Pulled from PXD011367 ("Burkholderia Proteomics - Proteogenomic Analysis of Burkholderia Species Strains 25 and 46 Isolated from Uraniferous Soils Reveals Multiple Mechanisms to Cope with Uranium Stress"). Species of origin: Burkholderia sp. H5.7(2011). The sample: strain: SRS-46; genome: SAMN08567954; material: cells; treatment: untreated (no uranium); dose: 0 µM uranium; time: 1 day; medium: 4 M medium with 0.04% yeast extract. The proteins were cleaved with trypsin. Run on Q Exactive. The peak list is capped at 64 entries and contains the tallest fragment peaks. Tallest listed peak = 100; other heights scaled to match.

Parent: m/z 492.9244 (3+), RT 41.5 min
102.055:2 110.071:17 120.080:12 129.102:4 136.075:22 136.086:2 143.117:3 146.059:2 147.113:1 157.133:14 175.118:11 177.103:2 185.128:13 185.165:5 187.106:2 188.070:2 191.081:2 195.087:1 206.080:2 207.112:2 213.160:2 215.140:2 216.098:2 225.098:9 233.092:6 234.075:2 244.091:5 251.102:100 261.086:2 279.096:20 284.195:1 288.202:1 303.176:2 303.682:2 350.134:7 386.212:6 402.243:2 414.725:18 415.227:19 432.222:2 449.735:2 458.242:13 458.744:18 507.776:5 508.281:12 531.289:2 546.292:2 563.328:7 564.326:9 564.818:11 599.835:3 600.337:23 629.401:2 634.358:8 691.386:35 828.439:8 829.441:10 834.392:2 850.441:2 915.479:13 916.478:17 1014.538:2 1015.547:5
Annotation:
| m/z | ion |
|---|---|
| 175.118 | y(1) +R |
| 288.202 | y(2) +L |
| 563.328 | y(5) +GFA |
| 634.358 | y(6) +A |
| 691.386 | y(7) +G |
| 828.439 | y(8) +H |
| 414.725 | y(8)²⁺ |
| 915.479 | y(9) +S |
| 458.242 | y(9)²⁺ |
| 1014.538 | y(10) +V |
| 507.776 | y(10)²⁺ |
| 599.835 | y(12)²⁺ +AL |
| 279.096 | b(2) +DY |
| 350.134 | b(3) +A |
| 261.086 | b(2)-H2O |
| 251.102 | a(2) |
| 157.133 | internal-AL-CO |
| 185.128 | internal-AL |
| 185.165 | internal-LV-CO |
| 187.106 | internal-VS |
| 195.087 | internal-HG |
| 213.160 | internal-LV |
| 225.098 | internal-SH |
| 284.195 | internal-ALV |
| 110.071 | immonium H |
| 120.080 | immonium F |
| 136.075 | immonium Y |
Candidate: DYALVSHGAGFALR
Confidence in the match: near certain, 99%
Modifications: none
Chemical formula: C67H101N19O19
Precursor mass error: -0.5 ppm
Intensity explained: 65%
Bonds covered: 10 of 13
Precursor neutral mass: 1475.751 Da